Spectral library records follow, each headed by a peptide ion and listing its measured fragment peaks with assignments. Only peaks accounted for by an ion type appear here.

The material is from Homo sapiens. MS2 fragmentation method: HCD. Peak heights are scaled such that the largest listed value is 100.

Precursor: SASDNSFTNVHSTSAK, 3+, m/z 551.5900
110.072	7	immonium H
120.081	16	immonium F
129.102	76	y1-H2O
130.086	14	y1-NH3
131.082	100	a2
147.113	14	y1
159.076	59	b2
200.141	4	y2-H2O
202.082	6	internal-NS
203.066	7	internal-SD
230.078	5	internal-DN
246.109	8	b3
299.099	6	internal-SDN-H2O
305.180	4	y3
317.112	4	internal-SDN
406.228	7	y4
472.745	13	y9^2+
493.262	28	y5
546.278	14	y10^2+
589.796	19	y11^2+
630.322	44	y6
638.310	16	y12-NH3^2+
646.816	16	y12^2+
704.331	9	y13^2+
729.389	9	y7
738.838	8	y14-H2O^2+
739.340	17	y14-NH3^2+
747.847	28	y14^2+
843.431	25	y8
944.478	41	y9
1091.549	22	y10
Match confidence: 99%